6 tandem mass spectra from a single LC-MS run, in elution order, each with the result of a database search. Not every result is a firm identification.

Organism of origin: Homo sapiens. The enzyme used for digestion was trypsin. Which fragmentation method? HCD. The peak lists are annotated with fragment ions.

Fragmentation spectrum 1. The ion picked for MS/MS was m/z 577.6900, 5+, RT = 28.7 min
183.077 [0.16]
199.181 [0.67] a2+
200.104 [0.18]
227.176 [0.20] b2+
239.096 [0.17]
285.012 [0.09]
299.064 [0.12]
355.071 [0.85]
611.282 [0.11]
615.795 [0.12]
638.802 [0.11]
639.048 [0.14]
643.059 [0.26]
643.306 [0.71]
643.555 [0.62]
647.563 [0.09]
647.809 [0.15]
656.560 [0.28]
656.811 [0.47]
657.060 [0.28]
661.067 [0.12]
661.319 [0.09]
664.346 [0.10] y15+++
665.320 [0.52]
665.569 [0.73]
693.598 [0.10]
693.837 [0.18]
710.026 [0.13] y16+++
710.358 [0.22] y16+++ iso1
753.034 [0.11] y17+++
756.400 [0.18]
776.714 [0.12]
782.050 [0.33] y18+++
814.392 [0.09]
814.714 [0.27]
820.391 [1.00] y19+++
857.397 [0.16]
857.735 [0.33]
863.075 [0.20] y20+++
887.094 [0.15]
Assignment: LLAQDSEHNHSDRNWQRNRPWPK
How sure: strong, 90%
Theoretical neutral mass: 2883.4026 Da | Bonds covered: 7 of 22

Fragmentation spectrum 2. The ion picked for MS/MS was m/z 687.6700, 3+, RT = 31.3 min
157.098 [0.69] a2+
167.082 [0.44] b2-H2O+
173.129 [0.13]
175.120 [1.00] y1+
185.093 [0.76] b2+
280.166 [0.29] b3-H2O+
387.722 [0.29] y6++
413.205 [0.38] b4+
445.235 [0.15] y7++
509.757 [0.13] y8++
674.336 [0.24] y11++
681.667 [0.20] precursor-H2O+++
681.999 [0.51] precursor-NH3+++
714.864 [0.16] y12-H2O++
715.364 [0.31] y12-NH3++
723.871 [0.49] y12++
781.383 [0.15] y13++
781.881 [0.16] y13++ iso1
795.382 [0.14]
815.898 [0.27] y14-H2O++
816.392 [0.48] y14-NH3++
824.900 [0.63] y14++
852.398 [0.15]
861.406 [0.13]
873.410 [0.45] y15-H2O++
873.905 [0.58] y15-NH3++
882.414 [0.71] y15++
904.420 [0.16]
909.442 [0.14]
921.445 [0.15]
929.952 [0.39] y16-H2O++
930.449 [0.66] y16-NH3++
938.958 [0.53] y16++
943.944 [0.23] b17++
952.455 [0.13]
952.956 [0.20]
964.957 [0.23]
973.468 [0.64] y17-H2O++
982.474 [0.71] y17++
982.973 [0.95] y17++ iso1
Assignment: PSLDSDVSLEEDRESARR
How sure: very strong, 99%
Theoretical neutral mass: 2059.9770 Da | Bonds covered: 11 of 17

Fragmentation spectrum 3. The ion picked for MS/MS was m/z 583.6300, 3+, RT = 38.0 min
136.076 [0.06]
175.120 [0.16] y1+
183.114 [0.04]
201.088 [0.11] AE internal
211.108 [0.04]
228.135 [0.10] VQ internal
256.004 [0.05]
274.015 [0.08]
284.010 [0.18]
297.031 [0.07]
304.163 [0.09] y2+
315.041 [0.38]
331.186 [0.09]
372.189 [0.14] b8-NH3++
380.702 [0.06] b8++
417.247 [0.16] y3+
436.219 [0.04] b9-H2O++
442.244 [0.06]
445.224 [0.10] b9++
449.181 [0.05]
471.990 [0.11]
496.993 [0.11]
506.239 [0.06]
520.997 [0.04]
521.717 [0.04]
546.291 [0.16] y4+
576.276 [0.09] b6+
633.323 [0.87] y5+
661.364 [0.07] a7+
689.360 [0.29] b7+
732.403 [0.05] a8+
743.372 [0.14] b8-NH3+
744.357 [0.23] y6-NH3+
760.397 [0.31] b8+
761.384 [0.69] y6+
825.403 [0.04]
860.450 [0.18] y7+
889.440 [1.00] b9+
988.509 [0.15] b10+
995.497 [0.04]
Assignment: SSARSSIAEVQSEIER
How sure: strong, 90%
Theoretical neutral mass: 1747.8701 Da | Bonds covered: 10 of 15

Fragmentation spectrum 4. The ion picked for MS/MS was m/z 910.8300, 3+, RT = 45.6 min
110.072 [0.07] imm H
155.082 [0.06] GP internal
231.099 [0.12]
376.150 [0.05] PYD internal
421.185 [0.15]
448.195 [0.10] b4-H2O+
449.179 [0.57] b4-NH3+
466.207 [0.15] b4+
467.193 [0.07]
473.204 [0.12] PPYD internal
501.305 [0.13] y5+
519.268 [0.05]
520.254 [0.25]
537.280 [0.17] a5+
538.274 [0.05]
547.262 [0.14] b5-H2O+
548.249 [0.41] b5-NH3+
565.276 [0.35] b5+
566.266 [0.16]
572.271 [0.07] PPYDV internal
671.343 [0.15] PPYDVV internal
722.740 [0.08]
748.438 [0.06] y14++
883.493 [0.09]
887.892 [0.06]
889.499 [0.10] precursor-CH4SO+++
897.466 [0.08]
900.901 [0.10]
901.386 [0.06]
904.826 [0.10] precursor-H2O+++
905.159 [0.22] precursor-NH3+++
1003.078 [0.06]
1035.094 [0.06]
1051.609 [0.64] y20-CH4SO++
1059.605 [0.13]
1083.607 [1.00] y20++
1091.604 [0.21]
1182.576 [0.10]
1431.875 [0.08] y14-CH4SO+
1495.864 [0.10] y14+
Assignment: QAEHVPPYDVVPSM[Oxidation]RPVVLVGPSLK
How sure: weak, 60%

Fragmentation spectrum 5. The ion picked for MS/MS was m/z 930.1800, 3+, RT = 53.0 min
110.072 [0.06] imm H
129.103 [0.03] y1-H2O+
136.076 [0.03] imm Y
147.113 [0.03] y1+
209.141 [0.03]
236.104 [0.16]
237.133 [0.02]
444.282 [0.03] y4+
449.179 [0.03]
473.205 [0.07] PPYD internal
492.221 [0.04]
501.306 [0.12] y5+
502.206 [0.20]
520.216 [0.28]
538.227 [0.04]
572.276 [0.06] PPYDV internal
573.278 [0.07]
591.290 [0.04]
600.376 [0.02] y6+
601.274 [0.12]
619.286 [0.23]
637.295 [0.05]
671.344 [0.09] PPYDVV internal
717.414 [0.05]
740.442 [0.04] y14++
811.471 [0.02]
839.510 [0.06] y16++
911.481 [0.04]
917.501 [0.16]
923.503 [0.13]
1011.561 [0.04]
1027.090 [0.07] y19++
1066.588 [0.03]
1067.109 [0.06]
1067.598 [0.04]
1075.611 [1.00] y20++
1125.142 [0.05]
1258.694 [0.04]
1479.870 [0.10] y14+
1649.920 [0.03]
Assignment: [Acetyl]-KTEHTPPYDVVPSMRPVVLVGPSLK
How sure: strong, 85%
Theoretical neutral mass: 2787.4993 Da | Bonds covered: 8 of 24

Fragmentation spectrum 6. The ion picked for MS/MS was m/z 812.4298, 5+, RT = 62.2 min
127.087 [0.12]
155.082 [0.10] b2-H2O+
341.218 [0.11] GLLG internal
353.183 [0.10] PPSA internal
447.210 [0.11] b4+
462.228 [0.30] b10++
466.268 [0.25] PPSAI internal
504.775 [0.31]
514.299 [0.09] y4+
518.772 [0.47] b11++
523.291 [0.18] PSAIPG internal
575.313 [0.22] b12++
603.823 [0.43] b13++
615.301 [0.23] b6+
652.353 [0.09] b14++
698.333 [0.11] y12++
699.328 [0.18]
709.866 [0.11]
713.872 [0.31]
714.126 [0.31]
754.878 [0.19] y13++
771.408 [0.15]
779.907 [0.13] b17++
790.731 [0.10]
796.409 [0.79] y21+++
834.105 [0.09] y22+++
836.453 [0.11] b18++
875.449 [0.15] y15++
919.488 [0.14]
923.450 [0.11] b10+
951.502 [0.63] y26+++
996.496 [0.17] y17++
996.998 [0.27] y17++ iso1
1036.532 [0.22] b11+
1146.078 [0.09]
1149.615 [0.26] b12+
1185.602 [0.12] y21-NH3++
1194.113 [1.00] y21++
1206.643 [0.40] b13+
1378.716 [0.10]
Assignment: ATHHPAPGPGLLGPPSAIPGLQNQQLLGERGEEHSPLER
How sure: strong, 90%
Theoretical neutral mass: 4057.0882 Da | Bonds covered: 14 of 38